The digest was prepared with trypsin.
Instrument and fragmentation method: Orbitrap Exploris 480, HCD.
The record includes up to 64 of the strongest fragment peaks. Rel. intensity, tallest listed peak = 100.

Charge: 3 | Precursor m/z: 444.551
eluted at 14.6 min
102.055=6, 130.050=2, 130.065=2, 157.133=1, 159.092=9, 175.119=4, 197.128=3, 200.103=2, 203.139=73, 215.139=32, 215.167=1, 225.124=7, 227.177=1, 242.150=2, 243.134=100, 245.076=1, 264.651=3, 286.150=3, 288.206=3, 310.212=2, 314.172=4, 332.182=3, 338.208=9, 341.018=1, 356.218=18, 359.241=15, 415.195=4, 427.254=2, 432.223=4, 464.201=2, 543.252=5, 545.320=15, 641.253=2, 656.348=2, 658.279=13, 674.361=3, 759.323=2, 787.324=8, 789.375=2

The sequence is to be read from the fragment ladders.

The 3+ precursor at m/z 444.551 corresponds to a neutral mass of 1330.631 Da.

Reading from the C-terminal end, the y series starts at water plus a proton (19.018):
y1 175.119: +156.101 = R
y2 288.206: +113.087 = L/I
y3 359.241: +71.035 = A
y4 545.320: +186.079 = W
y5 674.361: +129.041 = E
From the final y ion to the whole peptide (MH+): 657.28 = a stretch of undetermined residues

From the N-terminus, the b series, with one proton (1.007) as its origin:
b2 286.150: +285.143 = a gap that fits E + R, or V + W (order open)
b3 415.195: +129.045 = E
b4 543.252: +128.057 = Q
b5 658.279: +115.027 = D
b6 787.324: +129.045 = E

These steps get as far as {285.143}EQDEWALR, leaving the gaps open. Read L as L or I.

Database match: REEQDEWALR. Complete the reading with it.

RE accounts for the 285.143 gap (calc. 285.144).
Peptide mass: 1330.627 Da (calculated).

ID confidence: 99%
Ions assigned:
* 102.055 = imm E
* 159.092 = imm W
* 175.119 = y1
* 264.651 = y4-NH3(2+)
* 286.150 = b2
* 288.206 = y2
* 359.241 = y3
* 415.195 = b3
* 543.252 = b4
* 545.320 = y4
* 641.253 = b5-NH3
* 656.348 = y5-H2O
* 658.279 = b5
* 674.361 = y5
* 759.323 = a6
* 787.324 = b6